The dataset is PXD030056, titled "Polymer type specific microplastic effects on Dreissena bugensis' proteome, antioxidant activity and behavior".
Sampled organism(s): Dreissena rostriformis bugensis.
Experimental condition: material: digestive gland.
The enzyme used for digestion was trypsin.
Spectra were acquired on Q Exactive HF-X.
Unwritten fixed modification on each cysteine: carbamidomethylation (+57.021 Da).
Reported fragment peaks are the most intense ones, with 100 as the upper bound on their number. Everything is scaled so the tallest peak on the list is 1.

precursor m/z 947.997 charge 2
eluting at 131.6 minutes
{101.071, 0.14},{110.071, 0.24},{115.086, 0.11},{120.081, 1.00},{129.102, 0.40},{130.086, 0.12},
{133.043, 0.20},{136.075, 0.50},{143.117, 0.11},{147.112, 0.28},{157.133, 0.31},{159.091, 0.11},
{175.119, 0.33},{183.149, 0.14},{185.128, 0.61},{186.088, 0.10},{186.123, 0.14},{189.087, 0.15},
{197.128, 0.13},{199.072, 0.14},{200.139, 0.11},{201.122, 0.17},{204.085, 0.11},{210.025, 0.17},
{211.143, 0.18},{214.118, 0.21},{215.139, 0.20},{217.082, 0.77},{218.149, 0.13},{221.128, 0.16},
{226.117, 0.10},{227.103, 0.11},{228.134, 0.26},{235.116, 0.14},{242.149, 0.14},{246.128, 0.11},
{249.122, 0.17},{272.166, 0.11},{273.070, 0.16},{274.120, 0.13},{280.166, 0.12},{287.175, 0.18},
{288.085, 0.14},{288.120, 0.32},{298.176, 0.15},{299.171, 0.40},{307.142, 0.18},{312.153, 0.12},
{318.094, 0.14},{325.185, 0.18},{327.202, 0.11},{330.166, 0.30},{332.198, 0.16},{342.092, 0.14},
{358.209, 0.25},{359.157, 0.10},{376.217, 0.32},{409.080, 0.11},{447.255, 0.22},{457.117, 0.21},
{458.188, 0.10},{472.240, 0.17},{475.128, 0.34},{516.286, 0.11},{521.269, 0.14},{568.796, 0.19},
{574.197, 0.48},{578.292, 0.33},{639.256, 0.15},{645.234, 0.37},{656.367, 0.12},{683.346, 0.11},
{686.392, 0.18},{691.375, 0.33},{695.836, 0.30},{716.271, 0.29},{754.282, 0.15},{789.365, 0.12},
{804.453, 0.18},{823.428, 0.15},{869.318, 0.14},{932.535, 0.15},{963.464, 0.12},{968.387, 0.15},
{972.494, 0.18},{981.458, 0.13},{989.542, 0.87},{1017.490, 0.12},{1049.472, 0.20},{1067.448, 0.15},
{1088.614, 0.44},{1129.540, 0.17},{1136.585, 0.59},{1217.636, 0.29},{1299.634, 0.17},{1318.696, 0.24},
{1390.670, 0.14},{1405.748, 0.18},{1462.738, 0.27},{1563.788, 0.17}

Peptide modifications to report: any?
Yes, the peptide is modified: oxidation on M14.

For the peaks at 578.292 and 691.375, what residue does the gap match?
The gap comes to 113.083. The residue that fits is leucine or isoleucine (L/I), residue mass 113.084.

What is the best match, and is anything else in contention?
IAFTGSTEVGQIIM[Oxidation]AAAAK - 99%

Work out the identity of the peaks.
mz,ion
101.071,Imm-Q
120.081,Imm-F
129.102,y1-H2O
130.086,y1-NH3
147.112,y1
157.133,a2
185.128,b2
200.139,y2-H2O
201.122,y2-NH3
214.118,internal-AAA
218.149,y2
299.171,internal-GQI
312.153,internal-TEV-H2O
330.166,internal-TEV
332.198,b3
578.292,y6
691.375,y7
789.365,b8-H2O
804.453,y8
932.535,y9
963.464,b10
972.494,y10-NH3
989.542,y10
1088.614,y11
1217.636,y12
1318.696,y13
1405.748,y14
1462.738,y15
1563.788,y16

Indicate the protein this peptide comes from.
Aldehyde dehydrogenase (DPMN_143499, A0A9D4GH85, Dreissena polymorpha), residues 237 to 255.